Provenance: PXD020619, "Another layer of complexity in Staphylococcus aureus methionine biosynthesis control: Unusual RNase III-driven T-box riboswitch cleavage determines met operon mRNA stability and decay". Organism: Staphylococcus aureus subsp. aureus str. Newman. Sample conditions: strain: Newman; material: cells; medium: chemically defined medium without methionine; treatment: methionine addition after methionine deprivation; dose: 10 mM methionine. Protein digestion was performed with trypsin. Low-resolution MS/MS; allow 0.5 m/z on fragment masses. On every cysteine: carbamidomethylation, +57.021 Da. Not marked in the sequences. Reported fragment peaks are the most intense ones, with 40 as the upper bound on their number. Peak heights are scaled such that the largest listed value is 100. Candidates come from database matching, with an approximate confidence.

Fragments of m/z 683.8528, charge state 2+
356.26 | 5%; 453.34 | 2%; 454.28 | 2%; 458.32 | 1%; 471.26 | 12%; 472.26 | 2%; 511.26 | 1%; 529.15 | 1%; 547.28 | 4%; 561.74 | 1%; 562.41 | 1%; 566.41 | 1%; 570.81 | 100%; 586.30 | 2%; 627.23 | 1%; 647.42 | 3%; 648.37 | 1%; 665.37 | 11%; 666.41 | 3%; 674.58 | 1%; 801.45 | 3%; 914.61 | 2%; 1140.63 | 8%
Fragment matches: 453.34 -> b4 | 458.32 -> y3 | 566.41 -> b5 | 570.81 -> y9++ | 801.45 -> y6 | 1140.63 -> y9
Possible peptides: {"LLPELNNDWSR[Label:13C(6)15N(4)]": "high, 99%"}
Mods: a heavy SILAC label on R11
Molecular formula: C54[13C]6H93N13[15N]4O19
Calculated monoisotopic mass: 1365.6916 Da
Error: -0.4 ppm
Share of listed intensity explained: 68%
Cleavages seen: 4 of 10
Protein match: Pseudouridine synthase (NWMN_1108, A0A0H3K874)
Residues: 21-31
Precursor neutral mass: 1365.691 Da
Order not fixed by the main ion series: P3-E4, N6-D8, W9-R11